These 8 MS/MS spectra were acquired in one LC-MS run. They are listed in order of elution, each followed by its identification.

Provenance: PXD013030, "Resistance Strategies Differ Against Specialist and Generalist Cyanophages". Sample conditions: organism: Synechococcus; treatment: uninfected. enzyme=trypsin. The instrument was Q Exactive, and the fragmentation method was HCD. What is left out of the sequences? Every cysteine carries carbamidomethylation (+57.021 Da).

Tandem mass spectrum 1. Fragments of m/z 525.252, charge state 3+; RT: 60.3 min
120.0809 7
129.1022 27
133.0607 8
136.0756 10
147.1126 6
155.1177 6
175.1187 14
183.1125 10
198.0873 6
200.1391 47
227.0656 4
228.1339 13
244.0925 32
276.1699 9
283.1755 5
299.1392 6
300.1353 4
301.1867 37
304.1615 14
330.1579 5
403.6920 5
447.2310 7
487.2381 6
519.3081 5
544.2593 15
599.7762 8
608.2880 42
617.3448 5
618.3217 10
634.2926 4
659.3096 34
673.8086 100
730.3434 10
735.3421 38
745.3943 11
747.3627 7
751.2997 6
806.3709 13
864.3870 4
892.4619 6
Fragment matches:
673.8086 y11(2+)
200.1391 a2
608.2880 y10(2+)
544.2593 y9(2+)
175.1187 y1
304.1615 y2
228.1339 b2
599.7762 y10-NH3(2+)
487.2381 b4
Top candidate: NLMQNSRPEAEER
Estimated confidence: very strong
Mods: none
Bond coverage: 5 of 12

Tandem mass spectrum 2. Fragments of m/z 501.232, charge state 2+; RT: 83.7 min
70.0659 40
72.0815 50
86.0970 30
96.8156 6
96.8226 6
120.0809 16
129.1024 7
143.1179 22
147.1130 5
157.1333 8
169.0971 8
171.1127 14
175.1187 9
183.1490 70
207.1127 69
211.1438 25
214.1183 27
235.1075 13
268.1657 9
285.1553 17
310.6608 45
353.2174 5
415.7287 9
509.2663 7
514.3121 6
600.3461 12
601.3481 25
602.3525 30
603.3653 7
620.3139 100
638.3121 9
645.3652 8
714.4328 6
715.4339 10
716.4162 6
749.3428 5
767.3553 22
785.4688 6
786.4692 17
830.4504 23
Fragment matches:
207.1127 a2
767.3553 y6
120.0809 imm. F
235.1075 b2
638.3121 y5
129.1024 y1-H2O
509.2663 y4
147.1130 y1
749.3428 y6-H2O
Top candidate: SFEESFQK
Estimated confidence: very strong
Mods: none
Bond coverage: 4 of 7

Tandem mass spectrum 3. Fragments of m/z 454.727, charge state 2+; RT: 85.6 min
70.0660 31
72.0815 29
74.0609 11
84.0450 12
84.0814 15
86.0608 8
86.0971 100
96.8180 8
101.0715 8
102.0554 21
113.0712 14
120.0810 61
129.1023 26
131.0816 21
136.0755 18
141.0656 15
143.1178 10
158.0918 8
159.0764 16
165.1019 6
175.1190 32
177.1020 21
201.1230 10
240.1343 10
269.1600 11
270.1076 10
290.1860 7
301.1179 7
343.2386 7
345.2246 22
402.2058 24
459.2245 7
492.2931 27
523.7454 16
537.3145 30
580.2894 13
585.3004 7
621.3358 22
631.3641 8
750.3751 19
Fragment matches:
86.0971 imm. L/I
120.0810 imm. F
175.1190 y1
492.2931 y4
345.2246 y3
621.3358 y5
131.0816 a2
102.0554 imm. E
750.3751 y6
159.0764 b2
141.0656 b2-H2O
84.0450 imm. E-H2O
74.0609 imm. T
270.1076 b3-H2O
158.0918 y1-NH3
Top candidate: GTEEFGIR
Estimated confidence: very strong
Mods: none
Bond coverage: 5 of 7

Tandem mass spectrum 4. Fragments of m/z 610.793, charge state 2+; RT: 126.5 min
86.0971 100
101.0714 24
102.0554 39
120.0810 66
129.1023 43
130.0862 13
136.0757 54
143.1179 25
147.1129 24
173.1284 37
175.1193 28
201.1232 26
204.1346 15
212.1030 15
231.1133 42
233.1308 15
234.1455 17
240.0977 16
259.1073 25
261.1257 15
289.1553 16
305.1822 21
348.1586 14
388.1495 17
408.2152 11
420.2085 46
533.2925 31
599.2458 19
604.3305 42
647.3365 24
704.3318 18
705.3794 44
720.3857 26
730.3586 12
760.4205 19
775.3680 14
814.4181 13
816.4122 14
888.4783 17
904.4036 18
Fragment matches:
86.0971 imm. L/I
120.0810 imm. F
420.2085 y4
705.3794 y7
129.1023 y1-H2O
231.1133 a2
604.3305 y6
102.0554 imm. E
533.2925 y5
259.1073 b2
101.0714 imm. Q
147.1129 y1
305.1822 y3
599.2458 b5-H2O
388.1495 b3
234.1455 y2
816.4122 y8-NH3
130.0862 y1-NH3
408.2152 y8-H2O(2+)
Top candidate: [Gln->pyro-Glu]-QFEQTAIDASK
Estimated confidence: very strong
Mods: cyclisation to pyroglutamate on the N-terminus
Bond coverage: 9 of 10

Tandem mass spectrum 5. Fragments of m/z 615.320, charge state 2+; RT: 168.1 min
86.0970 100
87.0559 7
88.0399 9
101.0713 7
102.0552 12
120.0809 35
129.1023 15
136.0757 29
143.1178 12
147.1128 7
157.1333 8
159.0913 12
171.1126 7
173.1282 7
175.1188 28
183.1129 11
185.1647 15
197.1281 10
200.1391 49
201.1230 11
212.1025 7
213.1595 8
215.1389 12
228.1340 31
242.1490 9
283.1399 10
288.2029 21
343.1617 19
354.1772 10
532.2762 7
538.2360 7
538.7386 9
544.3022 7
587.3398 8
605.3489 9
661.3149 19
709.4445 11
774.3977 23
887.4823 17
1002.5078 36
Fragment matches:
86.0970 imm. L/I
200.1391 a2
1002.5078 y8
228.1340 b2
175.1188 y1
774.3977 y6
288.2029 y2
343.1617 b3
661.3149 y5
887.4823 y7
102.0552 imm. E
88.0399 imm. D
532.2762 y4
87.0559 a1
Top candidate: NLDLLEEDLR
Estimated confidence: very strong
Mods: none
Bond coverage: 7 of 9

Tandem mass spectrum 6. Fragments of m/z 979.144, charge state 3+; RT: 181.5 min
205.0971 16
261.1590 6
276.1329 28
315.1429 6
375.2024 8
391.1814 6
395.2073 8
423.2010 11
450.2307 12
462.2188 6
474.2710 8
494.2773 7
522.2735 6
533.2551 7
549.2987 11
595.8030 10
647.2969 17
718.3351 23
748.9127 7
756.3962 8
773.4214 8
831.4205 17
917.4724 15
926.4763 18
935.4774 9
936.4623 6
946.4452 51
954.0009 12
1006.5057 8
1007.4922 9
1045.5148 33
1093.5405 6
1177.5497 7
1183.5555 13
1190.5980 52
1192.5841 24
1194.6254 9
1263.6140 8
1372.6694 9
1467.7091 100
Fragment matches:
1190.5980 y12
831.4205 y8-NH3
917.4724 y9-H2O
450.2307 y4
549.2987 y5
595.8030 y12(2+)
935.4774 y9
1006.5057 y10
1093.5405 y11
315.1429 b2
Top candidate: WQLQNTVFAAESQNQPSASEAVVSSTR
Estimated confidence: strong
Mods: none
Bond coverage: 7 of 26

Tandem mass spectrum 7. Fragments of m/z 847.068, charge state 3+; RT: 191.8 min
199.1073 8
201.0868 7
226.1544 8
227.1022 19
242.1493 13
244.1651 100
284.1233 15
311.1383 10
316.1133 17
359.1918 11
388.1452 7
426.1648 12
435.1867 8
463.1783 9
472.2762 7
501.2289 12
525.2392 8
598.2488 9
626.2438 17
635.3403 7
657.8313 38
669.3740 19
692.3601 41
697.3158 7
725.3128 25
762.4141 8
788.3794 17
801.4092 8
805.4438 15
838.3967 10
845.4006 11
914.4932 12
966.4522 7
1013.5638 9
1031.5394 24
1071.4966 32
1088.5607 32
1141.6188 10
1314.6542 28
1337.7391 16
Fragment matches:
244.1651 y2
692.3601 y6
657.8313 y12(2+)
1088.5607 y10
1314.6542 y12
725.3128 b6
1031.5394 y9
227.1022 internal PE
316.1133 b3
626.2438 b5
284.1233 internal PEG
805.4438 y7
242.1493 internal LQ
426.1648 internal DFY
359.1918 y3
838.3967 b7
311.1383 internal FY
598.2488 a5
463.1783 b4
226.1544 y2-H2O
199.1073 internal PE-CO
435.1867 a4
697.3158 a6
388.1452 internal QSGD
635.3403 y5
201.0868 b2
966.4522 b8
472.2762 y4
Top candidate: AEDFYVLQSGDPEGPELGYIDPK
Estimated confidence: very strong
Mods: none
Bond coverage: 16 of 22

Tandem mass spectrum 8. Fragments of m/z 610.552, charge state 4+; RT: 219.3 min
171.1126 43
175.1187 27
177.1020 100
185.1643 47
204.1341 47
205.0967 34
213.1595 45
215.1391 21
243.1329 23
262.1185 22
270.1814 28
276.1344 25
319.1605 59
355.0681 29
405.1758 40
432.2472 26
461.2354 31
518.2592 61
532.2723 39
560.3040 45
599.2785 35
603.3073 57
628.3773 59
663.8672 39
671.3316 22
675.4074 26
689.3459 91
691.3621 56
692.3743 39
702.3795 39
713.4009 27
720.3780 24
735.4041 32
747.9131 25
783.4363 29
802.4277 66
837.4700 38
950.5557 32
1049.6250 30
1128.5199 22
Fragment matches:
603.3073 y7
185.1643 a2
213.1595 b2
532.2723 y6
702.3795 y8
461.2354 y5
783.4363 y9-H2O
Top candidate: VLTDERPMADYFEAVVAAGADAK
Estimated confidence: strong
Mods: none
Bond coverage: 5 of 22